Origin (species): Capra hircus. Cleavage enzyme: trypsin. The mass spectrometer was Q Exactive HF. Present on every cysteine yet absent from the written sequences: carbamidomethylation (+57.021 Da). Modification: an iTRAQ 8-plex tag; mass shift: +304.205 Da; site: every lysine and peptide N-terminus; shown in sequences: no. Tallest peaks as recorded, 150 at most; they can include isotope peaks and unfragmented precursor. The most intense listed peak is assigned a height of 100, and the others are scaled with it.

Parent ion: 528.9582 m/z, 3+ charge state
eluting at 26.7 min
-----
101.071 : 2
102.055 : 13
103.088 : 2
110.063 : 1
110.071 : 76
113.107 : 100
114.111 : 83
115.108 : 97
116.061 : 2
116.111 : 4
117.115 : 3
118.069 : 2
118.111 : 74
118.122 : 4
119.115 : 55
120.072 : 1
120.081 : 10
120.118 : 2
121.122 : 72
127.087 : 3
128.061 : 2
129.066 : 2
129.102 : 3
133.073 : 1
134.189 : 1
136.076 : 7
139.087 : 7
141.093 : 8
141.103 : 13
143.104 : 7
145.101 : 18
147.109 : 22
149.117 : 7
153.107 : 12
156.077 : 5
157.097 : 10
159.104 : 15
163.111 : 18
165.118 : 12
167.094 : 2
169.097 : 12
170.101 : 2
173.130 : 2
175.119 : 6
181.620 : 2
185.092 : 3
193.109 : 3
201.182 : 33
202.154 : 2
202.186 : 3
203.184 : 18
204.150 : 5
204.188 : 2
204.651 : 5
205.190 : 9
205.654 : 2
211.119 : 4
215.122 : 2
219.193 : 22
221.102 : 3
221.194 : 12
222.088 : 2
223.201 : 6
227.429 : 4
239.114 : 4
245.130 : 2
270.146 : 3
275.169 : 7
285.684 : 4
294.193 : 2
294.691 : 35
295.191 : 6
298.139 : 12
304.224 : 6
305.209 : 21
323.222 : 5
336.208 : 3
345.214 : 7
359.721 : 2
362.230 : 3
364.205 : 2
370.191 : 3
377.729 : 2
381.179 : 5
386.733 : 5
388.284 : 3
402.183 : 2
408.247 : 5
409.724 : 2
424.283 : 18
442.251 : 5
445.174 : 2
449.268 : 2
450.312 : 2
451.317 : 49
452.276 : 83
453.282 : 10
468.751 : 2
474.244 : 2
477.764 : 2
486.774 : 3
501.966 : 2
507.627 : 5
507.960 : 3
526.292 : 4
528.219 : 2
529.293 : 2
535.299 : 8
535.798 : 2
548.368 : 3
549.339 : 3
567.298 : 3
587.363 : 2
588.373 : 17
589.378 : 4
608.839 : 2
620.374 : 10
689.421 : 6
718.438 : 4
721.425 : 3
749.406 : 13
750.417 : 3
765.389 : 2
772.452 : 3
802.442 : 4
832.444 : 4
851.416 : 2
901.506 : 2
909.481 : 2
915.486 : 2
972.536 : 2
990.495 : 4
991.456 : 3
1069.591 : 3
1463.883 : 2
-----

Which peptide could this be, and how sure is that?
FPAEM[Oxidation]THK [0.99]

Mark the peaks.
113.11 reporter; 115.11 reporter; 114.11 reporter; 452.28 b1; 110.07 imm H; 118.11 reporter; 121.12 reporter; 119.12 reporter; 451.32 y1; 294.69 y2^2+; 305.21 cleaved tag; 424.28 a1; 588.37 y2; 102.06 imm E; 749.41 b4; 298.14 int(PAE); 453.28 b1 iso1; 620.37 b3; 535.30 y7-64^2+; 345.21 y3^2+; 689.42 y3; 295.19 y2^2+ iso1; 507.63 prec-64^3+; 116.11 reporter; 832.44 b5-64; 118.12 reporter; 589.38 y2 iso1; 567.30 y7^2+; 772.45 y4-64; 1069.59 y7-64; 117.12 reporter; 549.34 b2; 336.21 y3-18^2+; 507.96 prec-64^3+ iso1; 120.12 reporter; 535.80 y7-64^2+ iso1; 474.24 y5-18^2+; 445.17 int(PAEM[Oxidation]); 972.54 y6-64; 901.51 y5-64; 409.72 y4-18^2+